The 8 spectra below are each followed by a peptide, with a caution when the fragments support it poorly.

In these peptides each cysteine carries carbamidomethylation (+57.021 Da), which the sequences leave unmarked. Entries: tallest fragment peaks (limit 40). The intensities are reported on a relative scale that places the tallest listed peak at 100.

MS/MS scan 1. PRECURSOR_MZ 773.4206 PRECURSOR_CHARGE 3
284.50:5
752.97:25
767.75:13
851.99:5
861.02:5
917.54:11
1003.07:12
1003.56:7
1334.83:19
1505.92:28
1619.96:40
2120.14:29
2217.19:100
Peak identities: 752.97 -> y14²⁺, 767.75 -> p-NH3³⁺, 1003.07 -> y19²⁺, 1334.83 -> y12, 1619.96 -> y15, 2120.14 -> y20, 2217.19 -> y21
Putative peptide: TPN(deam)GDNVDGIPVILSRPINLGR
Estimated confidence: uncertain
Alternative assignments: TPNGDN(deam)VDGIPVILSRPINLGR [outside chance]

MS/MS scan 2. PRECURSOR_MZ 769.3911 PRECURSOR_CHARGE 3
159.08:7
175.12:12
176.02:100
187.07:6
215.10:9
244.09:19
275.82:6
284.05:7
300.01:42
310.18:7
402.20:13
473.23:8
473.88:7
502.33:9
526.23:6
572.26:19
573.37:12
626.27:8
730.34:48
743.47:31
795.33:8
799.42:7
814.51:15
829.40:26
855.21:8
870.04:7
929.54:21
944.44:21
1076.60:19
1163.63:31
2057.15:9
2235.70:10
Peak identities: 159.08 -> int. GT, 187.07 -> int. N(deam)A, 215.10 -> int. VD, 244.09 -> int. DQ, 402.20 -> b4, 473.23 -> b5, 502.33 -> y4, 572.26 -> b12²⁺, 573.37 -> y5, 730.34 -> b8, 743.47 -> y7, 814.51 -> y8, 829.40 -> b9, 929.54 -> y9, 944.44 -> b10, 1076.60 -> y10, 1163.63 -> y11
Putative peptide: KGTN(deam)AEGAVDQASFDAGIANIKK
Estimated confidence: probable

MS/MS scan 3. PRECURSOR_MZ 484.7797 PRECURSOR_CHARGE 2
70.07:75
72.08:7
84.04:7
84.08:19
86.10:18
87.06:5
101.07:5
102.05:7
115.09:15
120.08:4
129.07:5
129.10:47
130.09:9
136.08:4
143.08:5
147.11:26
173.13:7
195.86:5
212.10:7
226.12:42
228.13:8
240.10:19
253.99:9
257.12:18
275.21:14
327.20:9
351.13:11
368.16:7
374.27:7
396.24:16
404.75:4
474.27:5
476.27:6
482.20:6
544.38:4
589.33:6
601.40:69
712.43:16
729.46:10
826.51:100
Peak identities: 70.07 -> immonium P, 72.08 -> immonium V, 84.04 -> immonium Q-NH3, 84.08 -> immonium K-NH3, 86.10 -> immonium L/I, 87.06 -> immonium N, 101.07 -> immonium Q, 129.10 -> y1-H2O, 130.09 -> y1-NH3, 147.11 -> y1, 212.10 -> a2, 226.12 -> int. PQ, 228.13 -> int. GGI, 240.10 -> b2, 275.21 -> y2, 327.20 -> int. GGIV, 351.13 -> b3-NH3, 368.16 -> b3, 374.27 -> y3, 476.27 -> p-NH3²⁺, 482.20 -> b5, 544.38 -> y5, 601.40 -> y6, 712.43 -> y7-NH3, 729.46 -> y7, 826.51 -> y8
Putative peptide: (fo)-NPQGGIVKK
Estimated confidence: probable

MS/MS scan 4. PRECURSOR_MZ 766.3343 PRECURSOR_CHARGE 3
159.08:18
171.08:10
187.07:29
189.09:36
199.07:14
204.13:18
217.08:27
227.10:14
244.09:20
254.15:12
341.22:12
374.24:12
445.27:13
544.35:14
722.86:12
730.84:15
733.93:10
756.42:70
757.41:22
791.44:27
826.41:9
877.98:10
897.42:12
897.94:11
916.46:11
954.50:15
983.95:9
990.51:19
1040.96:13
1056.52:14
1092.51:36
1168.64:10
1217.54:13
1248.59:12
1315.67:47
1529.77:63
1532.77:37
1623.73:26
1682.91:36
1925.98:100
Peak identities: none made
Putative peptide: unidentified

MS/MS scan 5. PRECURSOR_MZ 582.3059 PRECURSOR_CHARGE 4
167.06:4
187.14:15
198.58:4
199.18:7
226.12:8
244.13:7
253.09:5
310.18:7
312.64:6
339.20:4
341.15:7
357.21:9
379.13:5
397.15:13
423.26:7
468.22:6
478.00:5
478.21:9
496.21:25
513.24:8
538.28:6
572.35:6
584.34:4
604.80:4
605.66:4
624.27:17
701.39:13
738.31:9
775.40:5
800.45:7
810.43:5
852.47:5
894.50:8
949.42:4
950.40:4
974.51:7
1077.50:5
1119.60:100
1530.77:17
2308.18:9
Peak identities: 226.12 -> int. PQ, 244.13 -> int. DK, 253.09 -> b2, 310.18 -> y2, 312.64 -> b6²⁺, 339.20 -> int. IPQ, 341.15 -> int. PQD, 357.21 -> int. IDK, 379.13 -> b4-H2O, 397.15 -> b4, 423.26 -> y3, 468.22 -> a5, 478.21 -> b5-H2O, 496.21 -> b5, 538.28 -> y4, 624.27 -> b6, 738.31 -> b7, 894.50 -> y7, 1077.50 -> b10-NH3, 1119.60 -> y9
Putative peptide: HN(deam)GSVQNIDKIPQDLKDLYK
Estimated confidence: secure

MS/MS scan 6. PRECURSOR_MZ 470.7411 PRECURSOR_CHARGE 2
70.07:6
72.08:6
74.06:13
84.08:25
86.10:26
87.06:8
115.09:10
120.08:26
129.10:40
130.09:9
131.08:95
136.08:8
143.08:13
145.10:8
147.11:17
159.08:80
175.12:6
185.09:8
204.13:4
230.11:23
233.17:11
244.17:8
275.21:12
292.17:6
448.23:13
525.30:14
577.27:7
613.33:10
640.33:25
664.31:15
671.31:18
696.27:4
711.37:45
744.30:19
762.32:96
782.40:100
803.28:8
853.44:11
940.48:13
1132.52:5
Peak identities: 84.08 -> immonium K-NH3, 115.09 -> int. AA-CO, 129.10 -> y1-H2O, 130.09 -> y1-NH3, 131.08 -> a2, 136.08 -> immonium Y, 143.08 -> int. AA, 147.11 -> y1, 159.08 -> b2, 230.11 -> b3, 275.21 -> y2, 292.17 -> int. YK, 525.30 -> y4, 640.33 -> y5, 711.37 -> y6, 782.40 -> y7, 853.44 -> y8, 940.48 -> p
Putative peptide: SAAADSYKK
Estimated confidence: secure

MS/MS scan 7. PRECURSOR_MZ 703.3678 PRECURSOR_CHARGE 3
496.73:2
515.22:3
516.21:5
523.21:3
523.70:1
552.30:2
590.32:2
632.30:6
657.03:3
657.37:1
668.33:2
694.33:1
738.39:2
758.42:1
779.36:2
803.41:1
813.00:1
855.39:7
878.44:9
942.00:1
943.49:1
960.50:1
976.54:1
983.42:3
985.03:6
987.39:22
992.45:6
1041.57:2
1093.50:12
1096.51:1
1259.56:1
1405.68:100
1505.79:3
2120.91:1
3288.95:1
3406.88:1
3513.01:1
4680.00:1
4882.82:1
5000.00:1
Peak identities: 496.73 -> y8²⁺, 552.30 -> y4, 632.30 -> y11²⁺, 694.33 -> y13-H2O²⁺, 803.41 -> y15²⁺, 855.39 -> y7, 992.45 -> y8, 1093.50 -> y9, 1405.68 -> y13
Putative peptide: LLEFVTAAGITHGMDELYK
Estimated confidence: probable

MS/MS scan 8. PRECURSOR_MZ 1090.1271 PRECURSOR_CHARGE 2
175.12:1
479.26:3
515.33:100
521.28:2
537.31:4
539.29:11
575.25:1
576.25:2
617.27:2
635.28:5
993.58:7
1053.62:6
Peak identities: none made
Putative peptide: not identified

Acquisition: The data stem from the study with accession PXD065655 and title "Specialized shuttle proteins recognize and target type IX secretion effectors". Species sampled: Flavobacterium johnsoniae. The peptides come from proteins digested with trypsin. MS instrument: Q Exactive Plus. Where isotope peaks gave a fragment's charge, it was converted to its singly charged m/z.